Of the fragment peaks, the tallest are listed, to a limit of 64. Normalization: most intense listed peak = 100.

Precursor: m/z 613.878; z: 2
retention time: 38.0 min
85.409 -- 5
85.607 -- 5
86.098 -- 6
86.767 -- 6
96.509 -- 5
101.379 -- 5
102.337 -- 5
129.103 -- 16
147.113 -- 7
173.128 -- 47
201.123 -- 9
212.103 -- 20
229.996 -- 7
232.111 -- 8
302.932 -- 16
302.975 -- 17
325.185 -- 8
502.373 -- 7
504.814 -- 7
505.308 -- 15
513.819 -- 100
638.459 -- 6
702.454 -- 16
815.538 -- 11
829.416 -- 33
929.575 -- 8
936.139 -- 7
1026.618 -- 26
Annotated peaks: 86.098 -> immonium L/I, 129.103 -> y1-H2O, 147.113 -> y1, 173.128 -> a2, 201.123 -> b2, 212.103 -> internal-PN, 325.185 -> internal-IPN, 502.373 -> y4, 504.814 -> y9-H2O²⁺, 505.308 -> y9-NH3²⁺, 513.819 -> y9²⁺, 702.454 -> y6, 815.538 -> y7, 929.575 -> y8, 1026.618 -> y9
Peptide candidates:
1. SIPNLAEVKKK, probability 99%
Modifications: none
Molecular formula: C55H99N15O16
Theoretical neutral mass: 1225.7394 Da
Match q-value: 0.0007
Source protein: Protein deacetylase HDAC6 (HDAC6, Q9UBN7)
Species: Homo sapiens

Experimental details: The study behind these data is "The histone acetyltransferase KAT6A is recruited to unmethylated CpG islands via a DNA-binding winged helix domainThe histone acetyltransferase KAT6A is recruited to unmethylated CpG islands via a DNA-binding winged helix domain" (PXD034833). The sample material stems from Homo sapiens. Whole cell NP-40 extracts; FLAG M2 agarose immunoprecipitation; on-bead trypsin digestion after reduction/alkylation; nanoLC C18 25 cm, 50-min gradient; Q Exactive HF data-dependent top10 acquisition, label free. enzyme=trypsin. Fragmentation by HCD; spectra measured on Q Exactive HF.